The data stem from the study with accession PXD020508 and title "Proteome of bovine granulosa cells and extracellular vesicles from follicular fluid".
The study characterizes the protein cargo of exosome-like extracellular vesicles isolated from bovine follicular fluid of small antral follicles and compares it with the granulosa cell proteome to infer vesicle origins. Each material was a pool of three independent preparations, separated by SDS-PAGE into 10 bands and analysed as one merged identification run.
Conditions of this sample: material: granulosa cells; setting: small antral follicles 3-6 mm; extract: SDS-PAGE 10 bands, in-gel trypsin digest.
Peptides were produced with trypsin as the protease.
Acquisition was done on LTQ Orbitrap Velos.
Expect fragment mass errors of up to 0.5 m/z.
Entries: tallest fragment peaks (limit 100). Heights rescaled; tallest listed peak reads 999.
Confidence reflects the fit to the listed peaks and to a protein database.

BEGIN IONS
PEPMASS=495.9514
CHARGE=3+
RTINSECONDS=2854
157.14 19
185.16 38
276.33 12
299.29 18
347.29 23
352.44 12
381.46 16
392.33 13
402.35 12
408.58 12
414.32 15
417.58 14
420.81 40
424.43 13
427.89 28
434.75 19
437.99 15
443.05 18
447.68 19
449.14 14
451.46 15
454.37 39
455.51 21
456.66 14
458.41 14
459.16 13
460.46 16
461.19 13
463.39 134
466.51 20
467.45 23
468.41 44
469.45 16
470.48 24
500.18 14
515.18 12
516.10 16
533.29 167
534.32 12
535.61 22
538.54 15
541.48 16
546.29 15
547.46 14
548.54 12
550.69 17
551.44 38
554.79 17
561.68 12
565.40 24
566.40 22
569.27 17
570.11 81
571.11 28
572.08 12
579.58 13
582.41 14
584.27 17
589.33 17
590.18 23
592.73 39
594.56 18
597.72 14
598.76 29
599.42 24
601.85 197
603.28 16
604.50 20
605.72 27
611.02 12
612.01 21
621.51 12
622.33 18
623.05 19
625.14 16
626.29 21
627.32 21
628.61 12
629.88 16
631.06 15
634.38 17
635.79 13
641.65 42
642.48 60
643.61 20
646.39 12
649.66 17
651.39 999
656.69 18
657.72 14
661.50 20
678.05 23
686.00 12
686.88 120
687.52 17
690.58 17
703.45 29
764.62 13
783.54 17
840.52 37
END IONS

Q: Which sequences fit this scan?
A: LAVTRLEGIGEATR (prob. 99%)

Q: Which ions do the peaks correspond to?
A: 347.29 y3; 533.29 y5; 703.45 y7; 551.44 y10++; 601.85 y11++; 651.39 y12++; 686.88 y13++; 185.16 b2; 840.52 b8; 420.81 b8++; 570.11 b11++; 534.32 y5 M+1